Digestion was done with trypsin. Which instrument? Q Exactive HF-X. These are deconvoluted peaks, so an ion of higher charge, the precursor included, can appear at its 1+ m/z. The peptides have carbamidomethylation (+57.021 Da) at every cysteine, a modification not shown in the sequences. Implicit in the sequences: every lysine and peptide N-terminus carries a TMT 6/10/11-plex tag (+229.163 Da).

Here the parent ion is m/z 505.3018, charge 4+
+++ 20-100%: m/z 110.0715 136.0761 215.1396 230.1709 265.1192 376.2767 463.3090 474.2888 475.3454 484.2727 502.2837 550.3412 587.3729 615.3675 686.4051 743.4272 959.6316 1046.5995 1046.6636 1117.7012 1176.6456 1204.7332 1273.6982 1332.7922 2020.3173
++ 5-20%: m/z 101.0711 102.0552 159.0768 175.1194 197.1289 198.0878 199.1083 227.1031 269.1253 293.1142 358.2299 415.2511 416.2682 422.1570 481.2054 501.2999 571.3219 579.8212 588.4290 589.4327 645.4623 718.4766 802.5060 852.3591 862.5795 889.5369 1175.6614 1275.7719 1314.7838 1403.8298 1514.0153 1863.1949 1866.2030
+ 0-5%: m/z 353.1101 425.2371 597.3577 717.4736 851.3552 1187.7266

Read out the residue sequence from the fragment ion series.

The precursor sits at m/z 505.3018 with charge 4+, so the neutral mass is 2017.178 Da.

y ladder as read from the C-terminus, with water plus a proton (19.018) as the base:
y1 376.2767: +357.2589 = K(+229.16)
y3 862.5795: +486.3028 = maybe E + K(+229.16); order not shown
y4 959.6316: +97.0521 = P
y5 1046.6636: +87.0320 = S
y6 1117.7012: +71.0376 = A
y7 1204.7332: +87.0320 = S
y8 1275.7719: +71.0387 = A
y9 1332.7922: +57.0203 = G
y10 1403.8298: +71.0376 = A
What is left from the last y ion to MH+: 614.36 = an unassigned stretch

For the b series, read from the N-terminus and start from a proton (1.007):
b? 358.2299: +357.2226 = maybe Q, or A + G, after taking off the terminal +229.16; order not shown
b? 415.2511: +57.0212 = G
b? 502.2837: +87.0326 = S
b? 615.3675: +113.0838 = L/I
b? 686.4051: +71.0376 = A
b? 743.4272: +57.0221 = G

Putting the steps together: <357.2226>GSLAGASASP<486.3028>K. This is not a full sequence. Each L may be isoleucine.

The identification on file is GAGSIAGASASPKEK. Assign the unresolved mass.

357.2226 = [+229.1629]-GA (calculated 357.222)
486.3028 = K[+229.1629]E (calculated 486.300)
The peptide's calculated mass is 2017.178 Da.

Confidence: secure
Identified fragments:
502.2837 b4
959.6316 y4
376.2767 y1
230.1709 intact tag
615.3675 b5
1046.6636 y5
1204.7332 y7
1332.7922 y9
587.3729 a5
1117.7012 y6
686.4051 b6
743.4272 b7
474.2888 a4
484.2727 b4-18
415.2511 b3
1403.8298 y10
1314.7838 y9-18
1275.7719 y8
159.0768 internal-AS
102.0552 immonium E
358.2299 b2
862.5795 y3
597.3577 b5-18